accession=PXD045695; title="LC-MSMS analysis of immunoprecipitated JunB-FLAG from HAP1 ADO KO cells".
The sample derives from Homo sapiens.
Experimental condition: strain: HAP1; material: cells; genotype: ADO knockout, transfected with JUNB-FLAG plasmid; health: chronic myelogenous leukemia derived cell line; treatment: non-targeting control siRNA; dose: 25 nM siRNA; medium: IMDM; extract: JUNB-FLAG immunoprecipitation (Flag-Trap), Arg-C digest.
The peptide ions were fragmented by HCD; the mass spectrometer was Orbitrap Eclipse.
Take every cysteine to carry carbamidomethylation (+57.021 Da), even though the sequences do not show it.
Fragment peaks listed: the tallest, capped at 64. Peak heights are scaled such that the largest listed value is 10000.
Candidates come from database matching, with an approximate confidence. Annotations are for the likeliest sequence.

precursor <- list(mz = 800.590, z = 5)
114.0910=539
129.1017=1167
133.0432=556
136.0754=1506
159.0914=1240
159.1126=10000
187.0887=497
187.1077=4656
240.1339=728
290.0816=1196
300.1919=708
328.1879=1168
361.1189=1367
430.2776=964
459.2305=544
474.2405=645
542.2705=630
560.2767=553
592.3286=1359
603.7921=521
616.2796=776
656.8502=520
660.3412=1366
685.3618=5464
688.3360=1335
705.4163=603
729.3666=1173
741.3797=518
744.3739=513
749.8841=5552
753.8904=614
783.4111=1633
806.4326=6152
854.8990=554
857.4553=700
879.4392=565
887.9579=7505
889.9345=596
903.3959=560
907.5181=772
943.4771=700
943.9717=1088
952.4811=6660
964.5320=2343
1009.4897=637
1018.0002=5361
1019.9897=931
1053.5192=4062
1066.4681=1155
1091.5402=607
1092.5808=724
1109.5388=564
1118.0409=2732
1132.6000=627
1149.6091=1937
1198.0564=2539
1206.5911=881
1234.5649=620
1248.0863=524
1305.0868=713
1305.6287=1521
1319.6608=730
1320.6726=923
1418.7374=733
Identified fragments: 430.2776 y4; 656.8502 y11^2+; 685.3618 y12^2+ +G; 749.8841 y13^2+ +E; 806.4326 y14^2+ +L; 887.9579 y15^2+ +Y; 952.4811 y16^2+ +E; 1018.0002 y17^2+ +M; 1053.5192 y18^2+ +A; 1118.0409 y19^2+ +E; 1198.0564 y20^2+ +C; 187.1077 b2 +SV; 300.1919 b3 +L; 879.4392 y15-17^2+; 943.4771 y16-18^2+; 943.9717 y16-17^2+; 1009.4897 y17-17^2+; 159.1126 a2; 290.0816 internal-CE; 328.1879 internal-LDV; 361.1189 internal-CEA; 133.0432 immonium C(cam); 136.0754 immonium Y
Proposed peptide: SVLGGDCLLKFSLDVCEAMEYLEGNNFVHRDLAAR (fairly high, 90%)
Molecular formula: C173H272N48O55S3; Calculated monoisotopic mass: 3997.9125 Da; From protein: Tyrosine-protein kinase CSK (CSK, P41240); Protein positions: 284-318; Species: Homo sapiens; Precursor neutral mass: 3997.914 Da; Stretches of unproven order: S1-V2, G4-V15, N25-D31, L32-R35